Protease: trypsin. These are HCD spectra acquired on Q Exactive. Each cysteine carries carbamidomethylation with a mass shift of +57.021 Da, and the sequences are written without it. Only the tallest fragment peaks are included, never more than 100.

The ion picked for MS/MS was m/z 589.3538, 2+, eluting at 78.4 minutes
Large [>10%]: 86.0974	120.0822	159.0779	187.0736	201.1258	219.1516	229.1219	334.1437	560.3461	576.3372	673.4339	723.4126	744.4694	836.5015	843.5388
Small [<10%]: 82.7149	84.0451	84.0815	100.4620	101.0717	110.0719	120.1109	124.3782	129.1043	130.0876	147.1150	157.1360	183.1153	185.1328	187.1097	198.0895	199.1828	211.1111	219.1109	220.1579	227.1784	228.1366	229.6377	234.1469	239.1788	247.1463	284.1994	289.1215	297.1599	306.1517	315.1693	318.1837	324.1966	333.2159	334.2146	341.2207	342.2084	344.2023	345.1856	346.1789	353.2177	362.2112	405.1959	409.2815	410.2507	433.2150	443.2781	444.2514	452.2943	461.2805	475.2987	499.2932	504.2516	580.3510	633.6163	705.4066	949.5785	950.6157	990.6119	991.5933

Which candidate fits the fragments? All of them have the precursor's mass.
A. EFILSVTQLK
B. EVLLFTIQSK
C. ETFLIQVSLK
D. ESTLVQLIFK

EVLLFTIQSK, option B. The counts of b and y ions that match are 1 for A, 10 for B, 1 for C and 1 for D.

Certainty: 99%
Identified fragments:
- 147.1150: y1
- 234.1469: y2
- 576.3372: y5
- 723.4126: y6
- 362.2112: y6++
- 836.5015: y7
- 949.5785: y8
- 475.2987: y8++
- 229.1219: b2
- 342.2084: b3
- 129.1043: y1-H2O
- 130.0876: y1-NH3
- 344.2023: y3-H2O
- 345.1856: y3-NH3
- 705.4066: y6-H2O
- 211.1111: b2-H2O
- 324.1966: b3-H2O
- 201.1258: a2
- 580.3510: prec-H2O++
- 199.1828: int LL-CO
- 227.1784: int LL
- 84.0451: immonium E-H2O
- 84.0815: immonium K-NH3
- 86.0974: immonium L/I
- 101.0717: immonium Q
- 120.0822: immonium F